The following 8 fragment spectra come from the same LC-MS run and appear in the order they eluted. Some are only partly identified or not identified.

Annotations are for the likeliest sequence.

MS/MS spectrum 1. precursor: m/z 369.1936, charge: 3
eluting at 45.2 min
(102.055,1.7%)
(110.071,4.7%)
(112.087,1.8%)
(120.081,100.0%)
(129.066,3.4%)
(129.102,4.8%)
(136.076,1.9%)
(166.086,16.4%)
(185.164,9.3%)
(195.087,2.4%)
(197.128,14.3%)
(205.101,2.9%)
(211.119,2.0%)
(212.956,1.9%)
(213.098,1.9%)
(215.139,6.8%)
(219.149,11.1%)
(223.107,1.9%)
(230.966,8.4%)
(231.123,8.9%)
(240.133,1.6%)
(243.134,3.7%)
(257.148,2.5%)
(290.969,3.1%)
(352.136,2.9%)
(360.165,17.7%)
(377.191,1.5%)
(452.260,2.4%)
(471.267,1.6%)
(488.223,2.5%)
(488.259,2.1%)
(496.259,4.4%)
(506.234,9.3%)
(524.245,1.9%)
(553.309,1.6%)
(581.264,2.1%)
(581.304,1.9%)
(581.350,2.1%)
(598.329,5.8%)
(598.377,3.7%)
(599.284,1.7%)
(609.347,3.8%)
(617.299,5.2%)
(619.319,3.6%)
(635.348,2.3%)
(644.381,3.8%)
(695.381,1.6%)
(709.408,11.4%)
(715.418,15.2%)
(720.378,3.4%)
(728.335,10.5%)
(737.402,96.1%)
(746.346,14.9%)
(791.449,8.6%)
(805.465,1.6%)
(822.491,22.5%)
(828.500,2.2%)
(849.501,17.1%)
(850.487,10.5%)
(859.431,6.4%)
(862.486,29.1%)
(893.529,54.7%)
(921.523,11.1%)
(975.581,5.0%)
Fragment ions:
y1	166.086
y2	223.107
y3	360.165
y4	488.259
y5	617.299
y6	746.346
y7	859.431
y5-H2O	599.284
y6-H2O	728.335
a2	219.149
int(EEKH)	524.245
E immonium	102.055
H immonium	110.071
F immonium	120.081
ID: FVIEEKHGF
Chance of being right: 99%
PTMs: none; Calculated monoisotopic mass: 1104.5604 Da

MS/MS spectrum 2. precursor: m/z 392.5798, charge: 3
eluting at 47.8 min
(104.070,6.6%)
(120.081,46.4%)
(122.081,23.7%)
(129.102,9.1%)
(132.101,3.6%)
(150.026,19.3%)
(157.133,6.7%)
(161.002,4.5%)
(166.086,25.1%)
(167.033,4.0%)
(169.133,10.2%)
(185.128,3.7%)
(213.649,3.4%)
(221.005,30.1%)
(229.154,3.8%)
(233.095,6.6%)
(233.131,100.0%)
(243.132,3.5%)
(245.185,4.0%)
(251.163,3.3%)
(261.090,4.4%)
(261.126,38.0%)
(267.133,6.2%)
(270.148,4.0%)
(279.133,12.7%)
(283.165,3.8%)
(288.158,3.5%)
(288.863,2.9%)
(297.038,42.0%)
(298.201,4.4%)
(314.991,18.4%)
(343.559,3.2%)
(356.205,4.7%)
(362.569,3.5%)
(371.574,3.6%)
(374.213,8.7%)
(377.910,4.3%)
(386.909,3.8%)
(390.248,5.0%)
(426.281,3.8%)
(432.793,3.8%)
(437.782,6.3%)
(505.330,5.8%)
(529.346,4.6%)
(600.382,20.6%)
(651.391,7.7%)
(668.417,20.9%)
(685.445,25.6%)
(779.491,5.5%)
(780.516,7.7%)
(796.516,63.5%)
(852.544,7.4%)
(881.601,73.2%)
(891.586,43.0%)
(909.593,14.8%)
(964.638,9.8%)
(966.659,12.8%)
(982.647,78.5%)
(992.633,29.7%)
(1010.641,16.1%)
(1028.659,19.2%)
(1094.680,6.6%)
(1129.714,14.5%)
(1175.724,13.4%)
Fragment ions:
y1	166.086
y2	267.133
b3²⁺	213.649
b5	668.417
b6	796.516
b7	909.593
b8	1010.641
b5-NH3	651.391
b6-NH3	779.491
b6-NH3²⁺	390.248
b7-H2O	891.586
b8-H2O	992.633
a7	881.601
a8	982.647
prec	1175.724
F immonium	120.081
ID: RIRLEKLTF
Chance of being right: 95%
PTMs: none; Calculated monoisotopic mass: 1174.7186 Da

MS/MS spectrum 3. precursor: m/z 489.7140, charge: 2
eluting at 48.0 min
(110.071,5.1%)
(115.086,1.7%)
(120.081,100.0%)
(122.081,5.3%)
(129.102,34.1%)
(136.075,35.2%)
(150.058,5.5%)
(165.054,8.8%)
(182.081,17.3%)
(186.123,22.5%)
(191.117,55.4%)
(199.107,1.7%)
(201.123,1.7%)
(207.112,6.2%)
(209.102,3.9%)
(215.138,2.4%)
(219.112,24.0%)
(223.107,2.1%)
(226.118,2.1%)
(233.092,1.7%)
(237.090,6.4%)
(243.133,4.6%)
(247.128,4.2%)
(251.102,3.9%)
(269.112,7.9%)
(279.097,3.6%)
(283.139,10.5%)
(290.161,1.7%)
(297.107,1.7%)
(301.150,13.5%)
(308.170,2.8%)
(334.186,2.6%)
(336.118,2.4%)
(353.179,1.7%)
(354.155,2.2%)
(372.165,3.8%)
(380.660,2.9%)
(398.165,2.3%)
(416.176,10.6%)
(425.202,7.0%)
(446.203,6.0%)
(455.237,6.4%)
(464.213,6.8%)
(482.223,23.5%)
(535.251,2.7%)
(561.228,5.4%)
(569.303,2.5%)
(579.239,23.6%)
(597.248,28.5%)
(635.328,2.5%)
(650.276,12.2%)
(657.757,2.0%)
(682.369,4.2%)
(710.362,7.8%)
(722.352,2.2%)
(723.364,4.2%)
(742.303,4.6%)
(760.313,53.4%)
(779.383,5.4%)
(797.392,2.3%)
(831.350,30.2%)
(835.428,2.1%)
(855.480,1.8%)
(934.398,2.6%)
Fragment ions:
y1	182.081
y2	297.107
y3	425.202
y4	482.223
y5	597.248
y6	760.313
y6²⁺	380.660
y7	831.350
y7²⁺	416.176
b2	219.112
y2-H2O	279.097
y4-H2O	464.213
y5-H2O	579.239
y6-H2O	742.303
a2	191.117
int(GK)	186.123
int(DGK)	301.150
int(YDG)	336.118
F immonium	120.081
Y immonium	136.075
ID: FAYDGKDY
Chance of being right: 99%
PTMs: none; Calculated monoisotopic mass: 977.4131 Da

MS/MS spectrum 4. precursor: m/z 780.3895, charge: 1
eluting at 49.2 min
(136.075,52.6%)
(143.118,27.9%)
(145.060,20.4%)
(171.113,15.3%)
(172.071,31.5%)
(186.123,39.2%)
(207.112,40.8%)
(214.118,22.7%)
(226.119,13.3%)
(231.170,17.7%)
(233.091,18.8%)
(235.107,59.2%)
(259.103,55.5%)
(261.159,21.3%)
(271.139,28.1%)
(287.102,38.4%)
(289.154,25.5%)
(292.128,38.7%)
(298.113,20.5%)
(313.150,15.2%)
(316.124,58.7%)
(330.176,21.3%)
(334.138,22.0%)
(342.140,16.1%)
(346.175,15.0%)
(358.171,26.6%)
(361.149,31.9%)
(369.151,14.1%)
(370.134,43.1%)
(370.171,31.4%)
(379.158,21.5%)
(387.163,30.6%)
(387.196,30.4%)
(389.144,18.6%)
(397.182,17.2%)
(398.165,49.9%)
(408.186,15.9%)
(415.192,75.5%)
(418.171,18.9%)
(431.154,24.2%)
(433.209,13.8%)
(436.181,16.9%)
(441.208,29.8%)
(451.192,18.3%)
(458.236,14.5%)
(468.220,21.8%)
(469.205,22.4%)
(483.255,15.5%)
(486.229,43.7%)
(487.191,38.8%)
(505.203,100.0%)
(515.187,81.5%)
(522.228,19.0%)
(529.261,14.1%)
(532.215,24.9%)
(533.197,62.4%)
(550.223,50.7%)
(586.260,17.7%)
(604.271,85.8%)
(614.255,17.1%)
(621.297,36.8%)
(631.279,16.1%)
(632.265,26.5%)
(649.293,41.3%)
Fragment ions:
y2	231.170
b2	235.107
b3	292.128
b4	379.158
b5	436.181
b6	550.223
b7	649.293
y6-NH3	529.261
b4-H2O	361.149
b5-H2O	418.171
b6-H2O	532.215
b6-NH3	533.197
b7-H2O	631.279
b7-NH3	632.265
a2	207.112
a5	408.186
a6	522.228
a7	621.297
int(SGN)	259.103
int(GNV)	271.139
int(GSGN)	316.124
int(SGNV)	358.171
Y immonium	136.075
ID: YAGSGNVL
Chance of being right: 90%
PTMs: none; Calculated monoisotopic mass: 779.3814 Da

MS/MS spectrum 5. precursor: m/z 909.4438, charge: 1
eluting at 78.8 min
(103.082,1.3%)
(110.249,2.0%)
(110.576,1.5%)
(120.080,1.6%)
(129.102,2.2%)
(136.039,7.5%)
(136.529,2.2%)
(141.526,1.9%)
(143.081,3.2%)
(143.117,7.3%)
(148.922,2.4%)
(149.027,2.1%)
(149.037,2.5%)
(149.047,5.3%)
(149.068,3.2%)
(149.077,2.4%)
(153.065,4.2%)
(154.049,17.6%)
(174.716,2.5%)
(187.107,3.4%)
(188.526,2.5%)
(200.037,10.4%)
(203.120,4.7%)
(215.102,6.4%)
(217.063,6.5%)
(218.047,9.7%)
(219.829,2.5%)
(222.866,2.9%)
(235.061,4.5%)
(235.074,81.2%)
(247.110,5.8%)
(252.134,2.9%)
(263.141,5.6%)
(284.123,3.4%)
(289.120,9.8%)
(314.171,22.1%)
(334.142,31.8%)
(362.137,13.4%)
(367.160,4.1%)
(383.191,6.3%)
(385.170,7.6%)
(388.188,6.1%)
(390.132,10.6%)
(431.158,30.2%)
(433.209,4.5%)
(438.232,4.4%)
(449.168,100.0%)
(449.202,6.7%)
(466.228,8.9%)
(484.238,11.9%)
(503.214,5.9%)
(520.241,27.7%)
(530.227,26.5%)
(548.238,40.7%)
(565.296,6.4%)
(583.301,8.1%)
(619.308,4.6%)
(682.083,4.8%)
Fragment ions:
y2	263.141
b2	235.074
b3	334.142
b4	449.168
b5	548.238
b4-CH4SO	385.170
b4-H2O	431.158
b5-CH4SO	484.238
b5-H2O	530.227
a5	520.241
int(VD-CO)	187.107
int(VD)	215.102
int(M(+15.99)V)	247.110
int(VDV)	314.171
int(M(+15.99)VD)	362.137
ID: SM(+15.99)VDVVML
Chance of being right: 90%
PTMs: oxidation on M2; Calculated monoisotopic mass: 908.4347 Da

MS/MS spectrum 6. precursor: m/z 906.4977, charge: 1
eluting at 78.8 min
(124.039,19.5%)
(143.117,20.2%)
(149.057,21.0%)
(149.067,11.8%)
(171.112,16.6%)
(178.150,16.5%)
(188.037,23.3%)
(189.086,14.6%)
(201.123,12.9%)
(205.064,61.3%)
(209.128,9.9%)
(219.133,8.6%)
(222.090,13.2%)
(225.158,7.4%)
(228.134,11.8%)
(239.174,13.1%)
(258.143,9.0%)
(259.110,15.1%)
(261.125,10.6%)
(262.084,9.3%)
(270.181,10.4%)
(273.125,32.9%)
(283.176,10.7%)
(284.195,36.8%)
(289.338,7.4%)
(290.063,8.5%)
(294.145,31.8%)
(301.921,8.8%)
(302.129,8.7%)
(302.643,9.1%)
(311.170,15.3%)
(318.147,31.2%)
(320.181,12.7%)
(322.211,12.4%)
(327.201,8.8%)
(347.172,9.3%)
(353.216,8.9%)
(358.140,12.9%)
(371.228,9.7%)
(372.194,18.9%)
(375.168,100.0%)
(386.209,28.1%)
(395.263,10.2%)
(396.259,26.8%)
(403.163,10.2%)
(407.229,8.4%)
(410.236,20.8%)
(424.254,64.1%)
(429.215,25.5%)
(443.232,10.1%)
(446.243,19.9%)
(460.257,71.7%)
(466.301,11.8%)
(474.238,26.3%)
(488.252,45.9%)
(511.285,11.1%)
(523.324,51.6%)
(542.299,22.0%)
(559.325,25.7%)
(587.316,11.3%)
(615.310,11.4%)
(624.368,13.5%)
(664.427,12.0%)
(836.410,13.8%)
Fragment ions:
y2	219.133
y3	320.181
b2	205.064
b3	318.147
b4	375.168
b5	488.252
b6	587.316
y2-H2O	201.123
b4-CH4SO	311.170
b5-CH4SO	424.254
b6-CH4SO	523.324
b7-CH4SO	624.368
a4	347.172
a5	460.257
a6	559.325
int(GLV)	270.181
int(IGL)	284.195
int(GLVT)	371.228
ID: GM(+15.99)IGLVTSL
Chance of being right: 95%
PTMs: oxidation on M2; Calculated monoisotopic mass: 905.4892 Da

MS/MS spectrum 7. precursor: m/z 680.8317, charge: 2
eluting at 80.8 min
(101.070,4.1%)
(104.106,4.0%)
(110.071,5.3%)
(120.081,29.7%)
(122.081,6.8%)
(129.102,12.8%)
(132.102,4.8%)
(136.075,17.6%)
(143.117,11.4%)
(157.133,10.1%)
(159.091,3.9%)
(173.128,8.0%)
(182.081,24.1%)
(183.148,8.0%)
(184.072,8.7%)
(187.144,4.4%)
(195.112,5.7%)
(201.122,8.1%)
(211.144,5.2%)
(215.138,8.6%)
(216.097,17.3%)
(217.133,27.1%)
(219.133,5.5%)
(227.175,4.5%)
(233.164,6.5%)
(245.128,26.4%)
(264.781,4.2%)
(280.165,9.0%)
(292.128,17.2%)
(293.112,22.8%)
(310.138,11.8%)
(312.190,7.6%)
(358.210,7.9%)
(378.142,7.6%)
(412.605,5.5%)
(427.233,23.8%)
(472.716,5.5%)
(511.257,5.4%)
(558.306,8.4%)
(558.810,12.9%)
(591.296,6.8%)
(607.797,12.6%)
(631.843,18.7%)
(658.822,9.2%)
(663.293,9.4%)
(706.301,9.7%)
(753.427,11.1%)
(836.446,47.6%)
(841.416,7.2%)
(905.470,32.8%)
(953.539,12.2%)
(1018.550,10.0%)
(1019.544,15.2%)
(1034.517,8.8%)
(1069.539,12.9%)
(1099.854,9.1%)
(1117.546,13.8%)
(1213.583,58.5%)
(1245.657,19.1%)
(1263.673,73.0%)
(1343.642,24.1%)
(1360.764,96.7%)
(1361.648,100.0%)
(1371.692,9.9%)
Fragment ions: nothing assigned
ID: unassigned

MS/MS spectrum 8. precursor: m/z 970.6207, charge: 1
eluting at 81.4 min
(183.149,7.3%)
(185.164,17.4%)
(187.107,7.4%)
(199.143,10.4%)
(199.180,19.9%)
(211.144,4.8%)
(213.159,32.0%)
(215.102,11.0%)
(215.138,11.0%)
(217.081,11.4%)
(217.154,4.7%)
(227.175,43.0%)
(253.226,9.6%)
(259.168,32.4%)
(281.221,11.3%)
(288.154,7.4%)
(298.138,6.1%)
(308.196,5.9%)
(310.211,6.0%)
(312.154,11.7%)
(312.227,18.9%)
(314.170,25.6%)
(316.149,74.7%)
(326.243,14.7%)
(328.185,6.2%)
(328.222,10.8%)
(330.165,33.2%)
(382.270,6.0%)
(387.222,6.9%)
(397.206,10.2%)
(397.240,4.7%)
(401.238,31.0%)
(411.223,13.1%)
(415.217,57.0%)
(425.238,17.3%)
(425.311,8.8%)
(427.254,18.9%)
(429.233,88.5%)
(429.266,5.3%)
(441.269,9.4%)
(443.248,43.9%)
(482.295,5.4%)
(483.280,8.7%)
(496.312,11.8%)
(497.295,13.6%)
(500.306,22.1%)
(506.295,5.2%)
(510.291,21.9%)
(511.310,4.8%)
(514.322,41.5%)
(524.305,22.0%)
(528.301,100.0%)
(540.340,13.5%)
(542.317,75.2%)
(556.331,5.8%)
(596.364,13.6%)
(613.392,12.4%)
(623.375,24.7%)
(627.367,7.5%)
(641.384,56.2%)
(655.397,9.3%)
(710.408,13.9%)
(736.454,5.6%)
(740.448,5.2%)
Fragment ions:
y2	217.154
b2	227.175
b3	328.222
b4	443.248
b5	542.317
b6	641.384
y2-H2O	199.143
y3-H2O	312.227
b4-H2O	425.238
b5-H2O	524.305
b6-H2O	623.375
b7-H2O	736.454
a2	199.180
a5	514.322
a6	613.392
int(TDV-H2O)	298.138
int(LTD-H2O)	312.154
int(DVV)	314.170
int(TDV)	316.149
int(LTD)	330.165
int(TDVV)	415.217
int(DVVI)	427.254
int(LTDV)	429.233
ID: ILTDVVIVV
Chance of being right: 98%
PTMs: none; Calculated monoisotopic mass: 969.6110 Da

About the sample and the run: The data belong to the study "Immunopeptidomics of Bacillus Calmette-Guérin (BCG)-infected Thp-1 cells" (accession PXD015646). Experimental condition: organism: Homo sapiens infected with Mycobacterium bovis BCG; strain: THP-1; material: macrophage-like cells (PMA-differentiated); treatment: infection with BCG-GFP; extract: HLA class I-bound peptides (W6/32 immunoprecipitation); fraction: pooled odd HPLC fractions. Enzyme field: none; sample not digested. Instrument = Orbitrap Fusion Lumos.